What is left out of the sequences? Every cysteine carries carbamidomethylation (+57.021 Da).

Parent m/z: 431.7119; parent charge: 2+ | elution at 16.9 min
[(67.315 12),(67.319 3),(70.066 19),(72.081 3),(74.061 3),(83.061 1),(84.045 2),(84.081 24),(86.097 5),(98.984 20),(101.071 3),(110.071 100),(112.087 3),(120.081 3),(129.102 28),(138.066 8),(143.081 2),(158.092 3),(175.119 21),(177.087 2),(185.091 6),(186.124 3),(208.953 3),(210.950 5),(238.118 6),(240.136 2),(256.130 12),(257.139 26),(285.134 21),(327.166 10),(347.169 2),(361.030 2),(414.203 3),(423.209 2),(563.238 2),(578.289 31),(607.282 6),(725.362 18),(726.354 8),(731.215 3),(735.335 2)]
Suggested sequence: HFSQTSR
Confidence in the match: good
Modified residues: none | Molecular formula: C36H55N13O12 | Error: -0.1 ppm | Explained intensity: 53% | Backbone bonds with an ion: 3 of 6 | Protein's organism: Homo sapiens | Observed mass: 861.409 Da | Order not shown by the fragments: S3-S6
Peak assignments:
mz,ion
175.119,y1
578.289,y5
725.362,y6
285.134,b2
158.092,y1-NH3
257.139,a2
74.061,imm T
84.045,imm Q-NH3
101.071,imm Q
110.071,imm H
112.087,imm R-NH3
120.081,imm F

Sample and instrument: Sample organism: Homo sapiens. Sample conditions: strain: M9-ENL1; material: cell lysate; extract: neutravidin pull-down with biotinylated micheliolide probe. Digestion enzyme: trypsin. The spectra come from Q Exactive Plus, and fragmentation was by HCD.